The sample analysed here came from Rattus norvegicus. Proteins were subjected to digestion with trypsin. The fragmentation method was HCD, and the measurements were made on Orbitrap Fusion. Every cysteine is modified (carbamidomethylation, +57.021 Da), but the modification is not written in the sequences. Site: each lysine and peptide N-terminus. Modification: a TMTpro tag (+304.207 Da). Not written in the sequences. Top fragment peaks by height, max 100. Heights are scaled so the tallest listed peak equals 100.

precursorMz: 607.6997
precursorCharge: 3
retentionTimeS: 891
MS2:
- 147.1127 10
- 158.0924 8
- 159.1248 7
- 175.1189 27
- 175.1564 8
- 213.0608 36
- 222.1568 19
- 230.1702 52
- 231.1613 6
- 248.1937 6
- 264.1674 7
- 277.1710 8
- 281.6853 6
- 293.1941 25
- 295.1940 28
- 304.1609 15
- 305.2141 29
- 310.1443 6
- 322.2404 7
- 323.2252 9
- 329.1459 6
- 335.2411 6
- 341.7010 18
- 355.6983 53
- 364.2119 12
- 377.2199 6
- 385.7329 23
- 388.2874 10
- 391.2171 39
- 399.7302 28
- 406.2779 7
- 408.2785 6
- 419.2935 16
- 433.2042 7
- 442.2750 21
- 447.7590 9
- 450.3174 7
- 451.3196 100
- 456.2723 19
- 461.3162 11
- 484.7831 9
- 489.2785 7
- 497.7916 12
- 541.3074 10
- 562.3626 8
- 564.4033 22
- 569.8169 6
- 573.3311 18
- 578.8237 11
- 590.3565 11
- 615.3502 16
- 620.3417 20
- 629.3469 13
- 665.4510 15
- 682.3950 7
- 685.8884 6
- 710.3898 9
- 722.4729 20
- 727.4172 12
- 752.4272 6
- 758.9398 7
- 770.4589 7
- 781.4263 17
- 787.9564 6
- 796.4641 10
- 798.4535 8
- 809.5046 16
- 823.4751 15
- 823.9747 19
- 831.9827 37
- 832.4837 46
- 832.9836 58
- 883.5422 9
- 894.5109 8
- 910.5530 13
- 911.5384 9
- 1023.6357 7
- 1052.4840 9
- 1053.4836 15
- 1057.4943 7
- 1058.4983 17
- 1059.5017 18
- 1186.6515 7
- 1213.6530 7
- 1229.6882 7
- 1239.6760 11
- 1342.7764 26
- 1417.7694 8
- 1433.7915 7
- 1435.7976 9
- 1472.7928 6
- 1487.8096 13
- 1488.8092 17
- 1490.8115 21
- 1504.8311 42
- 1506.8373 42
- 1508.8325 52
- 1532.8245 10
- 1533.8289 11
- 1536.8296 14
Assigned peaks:
mz,ion
451.3196,y1
564.4033,y2
665.4510,y3
722.4729,y4
809.5046,y5
910.5530,y6
1023.6357,y7
461.3162,b1
231.1613,b1(2+)
590.3565,b2
727.4172,b3
364.2119,b3(2+)
798.4535,b4
399.7302,b4(2+)
911.5384,b5
456.2723,b5(2+)
578.8237,b8(2+)
629.3469,b9(2+)
685.8884,b10(2+)
573.3311,b2-17
710.3898,b3-17
355.6983,b3-17(2+)
781.4263,b4-17
391.2171,b4-17(2+)
894.5109,b5-17
447.7590,b5-17(2+)
497.7916,b6-18(2+)
541.3074,b7-18(2+)
569.8169,b8-18(2+)
1239.6760,b9-18
620.3417,b9-18(2+)
562.3626,a2
770.4589,a4
883.5422,a5
305.2141,cleaved tag
Match: REHALTSGTIK
Estimated confidence: very high
Alternative assignments: nothing close
Mods: only the fixed ones | Calculated mass: 1820.0765 Da | Error: +0.4 ppm | Intensity explained: 37% | Backbone bonds with an ion: 10 of 10